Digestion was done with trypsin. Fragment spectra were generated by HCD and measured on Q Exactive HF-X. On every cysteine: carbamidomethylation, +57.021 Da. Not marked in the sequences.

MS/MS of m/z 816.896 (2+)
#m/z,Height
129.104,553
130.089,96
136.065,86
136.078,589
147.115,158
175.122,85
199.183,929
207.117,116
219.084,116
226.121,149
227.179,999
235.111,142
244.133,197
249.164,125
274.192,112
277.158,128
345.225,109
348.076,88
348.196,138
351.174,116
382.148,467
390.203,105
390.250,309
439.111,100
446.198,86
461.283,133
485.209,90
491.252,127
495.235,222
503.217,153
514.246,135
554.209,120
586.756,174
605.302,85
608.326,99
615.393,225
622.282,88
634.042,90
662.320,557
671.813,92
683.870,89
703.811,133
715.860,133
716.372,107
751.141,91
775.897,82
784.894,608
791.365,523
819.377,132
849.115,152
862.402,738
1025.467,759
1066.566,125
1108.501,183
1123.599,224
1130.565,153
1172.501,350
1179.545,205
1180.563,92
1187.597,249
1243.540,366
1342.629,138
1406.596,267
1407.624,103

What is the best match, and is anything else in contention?
- ILYAM(ox)YAEGNTNEK (prob. 99%)

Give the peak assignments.
- 129.10: y1-H2O
- 130.09: y1-NH3
- 136.08: immonium Y
- 147.12: y1
- 199.18: a2
- 207.12: internal YA-CO
- 219.08: internal AM(ox)
- 227.18: b2
- 235.11: internal YA
- 249.16: internal LY-CO
- 277.16: internal LY
- 348.20: internal LYA
- 382.15: internal YAM(ox)
- 390.20: y3
- 461.28: b4
- 491.25: y4
- 495.24: internal LYAM(ox)
- 586.76: y10^2+
- 605.30: y5
- 608.33: b5
- 622.28: y11^2+
- 662.32: y6
- 703.81: y12^2+
- 784.89: parent-CH4SO^2+
- 791.37: y7
- 862.40: y8
- 1025.47: y9
- 1108.50: y10-CH4SO
- 1172.50: y10
- 1179.55: y11-CH4SO
- 1243.54: y11
- 1406.60: y12

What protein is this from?
DNA topoisomerase 4 subunit A (parC, A0A1D2L5Y2, Brochothrix thermosphacta), residues 47 to 60.

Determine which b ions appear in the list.
b2, b4 and b5.